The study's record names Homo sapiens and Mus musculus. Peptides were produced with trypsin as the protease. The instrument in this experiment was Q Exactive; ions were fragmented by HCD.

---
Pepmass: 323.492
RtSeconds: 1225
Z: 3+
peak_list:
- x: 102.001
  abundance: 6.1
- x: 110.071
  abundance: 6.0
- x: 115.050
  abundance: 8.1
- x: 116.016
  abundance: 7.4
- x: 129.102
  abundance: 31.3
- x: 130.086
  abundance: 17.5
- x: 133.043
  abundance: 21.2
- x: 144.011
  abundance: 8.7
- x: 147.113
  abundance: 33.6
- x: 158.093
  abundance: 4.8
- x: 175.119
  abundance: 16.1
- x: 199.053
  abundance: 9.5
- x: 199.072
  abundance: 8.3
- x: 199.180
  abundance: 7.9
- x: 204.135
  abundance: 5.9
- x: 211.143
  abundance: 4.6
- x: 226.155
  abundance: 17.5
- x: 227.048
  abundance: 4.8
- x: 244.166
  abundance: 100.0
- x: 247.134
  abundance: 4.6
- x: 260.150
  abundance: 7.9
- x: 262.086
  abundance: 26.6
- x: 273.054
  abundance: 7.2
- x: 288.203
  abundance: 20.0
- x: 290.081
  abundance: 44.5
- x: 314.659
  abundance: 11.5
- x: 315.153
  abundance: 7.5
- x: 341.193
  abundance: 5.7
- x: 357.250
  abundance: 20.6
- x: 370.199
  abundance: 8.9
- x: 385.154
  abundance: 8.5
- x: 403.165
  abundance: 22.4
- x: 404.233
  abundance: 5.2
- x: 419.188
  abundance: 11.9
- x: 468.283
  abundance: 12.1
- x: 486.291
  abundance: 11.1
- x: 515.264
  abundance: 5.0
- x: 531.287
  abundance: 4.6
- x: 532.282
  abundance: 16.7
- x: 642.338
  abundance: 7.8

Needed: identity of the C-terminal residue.
K, lysine.

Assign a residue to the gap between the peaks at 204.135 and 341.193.
The interval measures 137.058 and matches histidine (H), residue mass 137.059.

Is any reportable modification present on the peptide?
None.

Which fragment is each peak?
y1 = 147.113; y2 = 204.135; y3 = 341.193; y6 = 642.338; y7++ = 370.199; y7+++ = 247.134; b2 = 115.050; y1-H2O = 129.102; y1-NH3 = 130.086; imm H = 110.071

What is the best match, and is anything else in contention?
GGDPGLMHGK - 0.99